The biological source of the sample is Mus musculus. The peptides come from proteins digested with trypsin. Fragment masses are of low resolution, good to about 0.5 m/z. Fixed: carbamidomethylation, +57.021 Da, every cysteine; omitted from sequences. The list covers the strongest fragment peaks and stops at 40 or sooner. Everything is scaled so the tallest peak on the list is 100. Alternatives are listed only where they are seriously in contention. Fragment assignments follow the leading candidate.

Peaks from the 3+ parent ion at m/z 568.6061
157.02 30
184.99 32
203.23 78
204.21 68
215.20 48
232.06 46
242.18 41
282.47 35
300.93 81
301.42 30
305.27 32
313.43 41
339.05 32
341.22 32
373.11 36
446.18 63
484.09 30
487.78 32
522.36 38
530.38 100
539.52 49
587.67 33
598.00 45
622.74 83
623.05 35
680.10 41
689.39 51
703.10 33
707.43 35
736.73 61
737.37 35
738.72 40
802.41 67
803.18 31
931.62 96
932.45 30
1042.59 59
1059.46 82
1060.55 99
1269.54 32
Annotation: 446.18 y4, 802.41 y7 +DLK, 1059.46 y9 +QE, 530.38 y9^2, 622.74 y11^2 +AI, 680.10 y12^2 +D, 736.73 y14^2 +GG, 232.06 b2 +AC
Match: ACGGDAIQEDLKAAER
Chance of being right: 90%
Modified residues: only the fixed ones; Molecular formula: C68H114N22O27S; Calculated monoisotopic mass: 1702.7944 Da; Intensity explained: 28%; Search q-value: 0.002; From protein: F-actin-uncapping protein LRRC16A (Carmil1, Q6EDY6); Position in protein: 711-726; Protein's organism: Mus musculus; Precursor neutral mass: 1702.796 Da